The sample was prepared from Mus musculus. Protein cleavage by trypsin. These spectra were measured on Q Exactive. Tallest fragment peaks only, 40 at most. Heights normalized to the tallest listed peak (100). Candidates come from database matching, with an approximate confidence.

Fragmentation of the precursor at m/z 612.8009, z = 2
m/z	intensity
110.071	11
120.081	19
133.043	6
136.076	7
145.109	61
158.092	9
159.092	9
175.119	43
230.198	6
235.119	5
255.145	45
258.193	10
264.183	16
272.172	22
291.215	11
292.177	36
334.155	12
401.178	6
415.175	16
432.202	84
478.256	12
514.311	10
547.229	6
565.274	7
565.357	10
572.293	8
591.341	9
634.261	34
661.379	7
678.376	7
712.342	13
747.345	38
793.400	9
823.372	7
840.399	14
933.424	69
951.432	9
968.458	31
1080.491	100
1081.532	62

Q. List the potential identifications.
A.
  (itraq4)-FWLSDC(cam)PR - 99%

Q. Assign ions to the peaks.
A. F immonium at 120.081; C(cam) immonium at 133.043; whole tag at 145.109; y1-NH3 at 158.092; W immonium at 159.092; y1 at 175.119; y2-NH3 at 255.145; a1 at 264.183; y2 at 272.172; b1 at 292.177; y3-NH3 at 415.175; y3 at 432.202; b2 at 478.256; y4 at 547.229; b3 at 591.341; y5 at 634.261; b4 at 678.376; y6 at 747.345; b5 at 793.400; y7 at 933.424

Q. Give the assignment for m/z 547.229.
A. It is y4 at m/z 547.229: the last 4 residues (DCPR), charge 1+.

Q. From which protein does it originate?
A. Ankyrin-1 (Ank1, Q02357), residues 1207 to 1214.